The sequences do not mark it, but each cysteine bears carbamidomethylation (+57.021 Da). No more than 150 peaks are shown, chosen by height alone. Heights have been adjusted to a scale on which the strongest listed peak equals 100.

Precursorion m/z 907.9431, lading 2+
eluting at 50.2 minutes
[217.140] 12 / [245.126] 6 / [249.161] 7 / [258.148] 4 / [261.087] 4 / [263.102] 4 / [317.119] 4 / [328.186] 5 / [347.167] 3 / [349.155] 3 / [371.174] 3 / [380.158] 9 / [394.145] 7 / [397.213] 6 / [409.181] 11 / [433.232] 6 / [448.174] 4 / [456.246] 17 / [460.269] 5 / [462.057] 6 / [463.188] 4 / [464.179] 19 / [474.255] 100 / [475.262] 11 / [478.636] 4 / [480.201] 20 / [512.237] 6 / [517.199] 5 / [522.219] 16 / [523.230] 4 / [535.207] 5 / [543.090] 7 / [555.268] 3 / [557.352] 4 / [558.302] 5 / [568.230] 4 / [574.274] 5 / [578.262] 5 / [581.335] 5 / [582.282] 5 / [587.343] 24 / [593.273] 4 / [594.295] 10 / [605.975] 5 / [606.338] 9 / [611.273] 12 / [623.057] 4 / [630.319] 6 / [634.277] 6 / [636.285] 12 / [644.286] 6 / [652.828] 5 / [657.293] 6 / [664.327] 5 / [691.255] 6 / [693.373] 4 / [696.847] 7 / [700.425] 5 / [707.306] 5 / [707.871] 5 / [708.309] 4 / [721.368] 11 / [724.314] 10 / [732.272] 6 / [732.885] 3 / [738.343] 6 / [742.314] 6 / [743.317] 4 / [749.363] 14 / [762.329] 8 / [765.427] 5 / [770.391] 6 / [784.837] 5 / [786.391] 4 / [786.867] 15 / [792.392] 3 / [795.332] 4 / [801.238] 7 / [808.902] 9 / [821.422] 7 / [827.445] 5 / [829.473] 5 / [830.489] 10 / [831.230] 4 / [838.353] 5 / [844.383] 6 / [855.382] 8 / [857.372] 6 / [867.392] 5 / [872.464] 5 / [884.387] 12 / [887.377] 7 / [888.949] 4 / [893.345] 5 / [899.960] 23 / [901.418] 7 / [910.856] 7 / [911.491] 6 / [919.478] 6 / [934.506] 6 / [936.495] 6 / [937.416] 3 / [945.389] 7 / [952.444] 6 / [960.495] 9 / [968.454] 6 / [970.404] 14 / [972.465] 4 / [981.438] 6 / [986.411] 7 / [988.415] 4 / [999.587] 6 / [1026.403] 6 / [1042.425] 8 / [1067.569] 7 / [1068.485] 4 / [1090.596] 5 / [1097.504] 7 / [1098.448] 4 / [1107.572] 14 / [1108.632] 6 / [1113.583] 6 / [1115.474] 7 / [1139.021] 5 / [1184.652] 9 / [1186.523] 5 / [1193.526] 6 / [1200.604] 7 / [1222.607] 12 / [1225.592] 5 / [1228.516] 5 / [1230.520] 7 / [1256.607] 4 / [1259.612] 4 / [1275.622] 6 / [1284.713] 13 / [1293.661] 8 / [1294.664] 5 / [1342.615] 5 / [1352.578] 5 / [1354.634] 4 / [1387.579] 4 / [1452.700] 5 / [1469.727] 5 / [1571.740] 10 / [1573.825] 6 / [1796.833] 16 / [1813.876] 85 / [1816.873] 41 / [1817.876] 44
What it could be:
1. IMYNADFMEIIPTEK, 99%
Modifications: none | Molecular formula: C82H127N17O25S2 | Calculated monoisotopic mass: 1813.8630 Da | Backbone bonds with an ion: 8 of 14 | Source protein: GAF domain-containing protein (SAMN05444388_102503, A0A1M5JFY3) | Residues: 166-180 | Taxon: Flavobacterium johnsoniae | Neutral mass: 1813.872 Da | Residues the ladder does not order: I1-N4, P12-K15
Ions assigned: 217.140 = a2, 258.148 = y2-H2O, 349.155 = internal-YNA, 394.145 = internal-DFM, 456.246 = y4-H2O, 464.179 = internal-YNAD, 474.255 = y4, 475.262 = y4 isotope, 587.343 = y5, 593.273 = b5, 700.425 = y6, 829.473 = y7, 838.353 = b7-NH3, 855.382 = b7, 960.495 = y8, 986.411 = b8, 1098.448 = b9-NH3, 1107.572 = y9, 1115.474 = b9, 1222.607 = y10, 1228.516 = b10, 1275.622 = y11-H2O, 1293.661 = y11, 1294.664 = y11 isotope

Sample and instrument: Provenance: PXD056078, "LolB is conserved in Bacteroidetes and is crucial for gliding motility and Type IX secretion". Sample from Flavobacterium johnsoniae. The enzyme used for digestion was trypsin. Data were collected on timsTOF Pro.